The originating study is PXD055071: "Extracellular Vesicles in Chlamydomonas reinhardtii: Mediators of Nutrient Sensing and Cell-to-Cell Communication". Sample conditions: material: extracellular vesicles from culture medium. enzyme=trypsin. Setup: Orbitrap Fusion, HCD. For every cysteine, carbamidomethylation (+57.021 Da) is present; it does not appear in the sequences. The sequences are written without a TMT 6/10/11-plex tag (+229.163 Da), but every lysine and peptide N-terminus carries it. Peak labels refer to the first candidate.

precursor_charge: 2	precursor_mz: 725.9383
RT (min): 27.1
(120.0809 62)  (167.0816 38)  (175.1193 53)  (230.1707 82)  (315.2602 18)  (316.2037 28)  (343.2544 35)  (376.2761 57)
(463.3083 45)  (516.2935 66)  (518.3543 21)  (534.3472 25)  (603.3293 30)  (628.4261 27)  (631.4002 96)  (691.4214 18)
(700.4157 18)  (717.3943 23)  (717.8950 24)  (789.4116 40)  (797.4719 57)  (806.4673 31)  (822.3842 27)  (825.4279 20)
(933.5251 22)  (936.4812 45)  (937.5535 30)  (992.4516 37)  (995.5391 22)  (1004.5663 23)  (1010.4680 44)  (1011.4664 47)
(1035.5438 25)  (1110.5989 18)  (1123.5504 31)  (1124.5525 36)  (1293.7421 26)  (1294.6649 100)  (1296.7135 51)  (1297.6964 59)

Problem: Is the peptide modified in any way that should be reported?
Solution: No.

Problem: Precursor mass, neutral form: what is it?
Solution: First m/z − 1.00728, then × 2: 1449.862 Da.

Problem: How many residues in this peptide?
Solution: 10 residues in total.

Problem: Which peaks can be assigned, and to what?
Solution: y1 376.2761 | y3 518.3543 | y8 995.5391 | b1 343.2544 | b7 933.5251 | b8 1004.5663 | a1 315.2602 | imm(F) 120.0809 | intact tag 230.1707

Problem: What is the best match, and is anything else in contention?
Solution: LLGFTGDAAK
Match confidence: confident
Alternative assignments: n/a

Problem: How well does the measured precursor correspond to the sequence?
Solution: theoretical_mz=725.9371; error=+1.6 ppm.

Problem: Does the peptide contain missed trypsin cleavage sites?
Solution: None.

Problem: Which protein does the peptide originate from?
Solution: Protein kinase domain-containing protein (CHLRE_12g517600v5, A8J691), residues 81 to 90.

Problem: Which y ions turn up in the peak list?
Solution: y1, y3 and y8.